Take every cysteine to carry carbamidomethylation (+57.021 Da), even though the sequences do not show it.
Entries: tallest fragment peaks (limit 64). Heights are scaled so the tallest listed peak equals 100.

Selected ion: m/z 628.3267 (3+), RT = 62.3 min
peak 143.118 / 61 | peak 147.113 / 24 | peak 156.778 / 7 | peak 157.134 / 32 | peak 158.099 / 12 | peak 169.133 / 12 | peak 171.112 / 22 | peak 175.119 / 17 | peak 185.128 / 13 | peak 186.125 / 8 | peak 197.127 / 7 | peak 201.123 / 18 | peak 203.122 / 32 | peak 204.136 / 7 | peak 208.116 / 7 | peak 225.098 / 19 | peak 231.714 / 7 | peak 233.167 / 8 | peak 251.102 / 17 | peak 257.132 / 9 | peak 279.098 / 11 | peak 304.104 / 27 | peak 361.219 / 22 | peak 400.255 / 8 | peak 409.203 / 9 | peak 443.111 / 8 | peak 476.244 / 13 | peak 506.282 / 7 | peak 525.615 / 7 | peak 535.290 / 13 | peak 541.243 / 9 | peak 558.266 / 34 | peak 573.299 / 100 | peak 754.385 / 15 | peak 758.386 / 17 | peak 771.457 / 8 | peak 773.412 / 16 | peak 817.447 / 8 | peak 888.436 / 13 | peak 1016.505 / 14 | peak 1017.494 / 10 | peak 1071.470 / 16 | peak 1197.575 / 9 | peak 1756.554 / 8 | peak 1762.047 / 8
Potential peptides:
- KWENPVLGADSLPDSVR | 0.99
Formula: C83H131N23O27; Calculated monoisotopic mass: 1881.9585 Da; Precursor mass error: -0.1 ppm; Explained intensity: 35%; Protein match: LIM domain and actin binding 1 (LIMA1, A0A3Q1MSV9); Protein positions: 75-91; Precursor neutral mass: 1881.958 Da; Stretches of unproven order: K1-N4, P5-V6, G8-A9, S15-V16
Identified fragments: {"y1": 175.119, "y3": 361.219, "y4": 476.244, "b4-NH3": 541.243, "b4": 558.266, "y5": 573.299, "b6": 754.385, "y7": 773.412, "y8": 888.436, "y10": 1016.505, "b11": 1197.575}

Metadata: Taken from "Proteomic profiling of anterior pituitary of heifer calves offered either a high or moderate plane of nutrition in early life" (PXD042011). The specimen is from Bos taurus. Proteins were digested with trypsin. Which instrument and fragmentation? Q Exactive HF and HCD.